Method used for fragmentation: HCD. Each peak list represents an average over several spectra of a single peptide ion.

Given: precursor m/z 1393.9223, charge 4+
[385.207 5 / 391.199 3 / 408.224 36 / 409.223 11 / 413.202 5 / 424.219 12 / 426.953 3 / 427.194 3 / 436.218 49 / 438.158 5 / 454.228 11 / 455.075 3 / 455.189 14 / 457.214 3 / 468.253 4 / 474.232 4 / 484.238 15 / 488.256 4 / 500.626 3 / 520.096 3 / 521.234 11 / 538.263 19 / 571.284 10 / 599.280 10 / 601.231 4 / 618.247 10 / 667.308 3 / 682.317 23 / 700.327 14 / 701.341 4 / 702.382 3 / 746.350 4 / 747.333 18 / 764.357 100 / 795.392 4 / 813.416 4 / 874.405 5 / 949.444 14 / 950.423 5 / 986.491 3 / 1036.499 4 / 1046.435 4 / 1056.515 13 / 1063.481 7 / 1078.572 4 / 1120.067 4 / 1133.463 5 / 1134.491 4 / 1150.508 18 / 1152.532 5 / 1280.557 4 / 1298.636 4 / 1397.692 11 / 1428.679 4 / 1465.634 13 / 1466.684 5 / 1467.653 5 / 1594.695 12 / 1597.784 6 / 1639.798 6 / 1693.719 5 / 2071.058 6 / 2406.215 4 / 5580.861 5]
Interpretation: EPQVYTLPPSREEMTKNQVSLTC(cam)LVKGFYPSDIAVEWESNGQPENNYK (prob. 90%)
Mods: carbamidomethylation on C23
Molecular formula: C246H375N63O81S2
Explained intensity: 70%
Backbone bonds with an ion: 13 of 47
Peak labels:
| m/z | ion |
|---|---|
| 424.219 | y3 |
| 538.263 | y4 |
| 667.308 | y5 |
| 764.357 | y6 |
| 949.444 | y8 |
| 1063.481 | y9 |
| 1150.508 | y10 |
| 1465.634 | y12 |
| 1594.695 | y13 |
| 1693.719 | y14 |
| 454.228 | b4 |
| 1397.692 | b12 |
| 1078.572 | b28^3+ |
| 521.234 | y4-17 |
| 746.350 | y6-18 |
| 747.333 | y6-17 |
| 874.405 | y7-18 |
| 1046.435 | y9-17 |
| 1133.463 | y10-17 |
| 436.218 | b4-18 |
| 599.280 | b5-18 |
| 700.327 | b6-18 |
| 813.416 | b7-18 |
| 1639.798 | b14-18 |
| 1056.515 | b18-17^2+ |
| 391.199 | internal-QVY |
| 413.202 | internal-PSDI |
| 455.189 | internal-PENN |
| 474.232 | internal-TC(cam)LV |
| 484.238 | internal-PSDIA |
| 488.256 | internal-PQVY |
| 618.247 | internal-PENNY |
| 702.382 | internal-PQVYTL |
| 701.341 | b6-18 isotope |